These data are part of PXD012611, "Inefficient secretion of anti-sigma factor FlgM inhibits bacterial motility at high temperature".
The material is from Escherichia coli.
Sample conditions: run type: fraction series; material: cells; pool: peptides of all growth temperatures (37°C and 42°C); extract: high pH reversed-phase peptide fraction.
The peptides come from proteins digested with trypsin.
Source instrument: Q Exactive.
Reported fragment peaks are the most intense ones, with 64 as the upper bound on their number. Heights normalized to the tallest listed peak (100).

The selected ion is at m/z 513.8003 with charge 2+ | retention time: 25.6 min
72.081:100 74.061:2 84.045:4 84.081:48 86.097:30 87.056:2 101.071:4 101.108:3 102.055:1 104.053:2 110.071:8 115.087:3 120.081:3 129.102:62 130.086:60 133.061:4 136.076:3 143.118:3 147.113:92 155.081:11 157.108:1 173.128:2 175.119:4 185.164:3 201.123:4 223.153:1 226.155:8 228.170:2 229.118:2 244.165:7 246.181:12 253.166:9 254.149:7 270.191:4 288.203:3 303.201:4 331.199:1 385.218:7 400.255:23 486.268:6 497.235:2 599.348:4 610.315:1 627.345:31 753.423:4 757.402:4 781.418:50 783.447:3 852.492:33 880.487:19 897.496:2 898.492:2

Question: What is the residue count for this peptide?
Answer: Residue count: 9.

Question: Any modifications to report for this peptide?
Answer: The answer is no.

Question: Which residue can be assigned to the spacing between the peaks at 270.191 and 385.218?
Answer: Spacing 115.027 -> aspartate (D), residue mass 115.027.

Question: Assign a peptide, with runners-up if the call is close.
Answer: LRDELPGVK
Confidence in the match: 0.99
Competing matches: none found

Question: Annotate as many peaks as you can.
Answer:
  72.081 imm(V)
  84.045 imm(E-H2O)
  84.081 imm(K-NH3)
  86.097 imm(L/I)
  101.108 imm(K)
  102.055 imm(E)
  129.102 y1-H2O
  130.086 y1-NH3
  147.113 y1
  155.081 int(PG)
  228.170 y2-H2O
  246.181 y2
  253.166 b2-NH3
  254.149 int(PGV)
  270.191 b2
  303.201 y3
  385.218 b3
  400.255 y4
  497.235 b4-NH3
  599.348 a5
  610.315 b5-NH3
  627.345 b5
  753.423 a7
  757.402 y7
  781.418 b7
  852.492 a8
  880.487 b8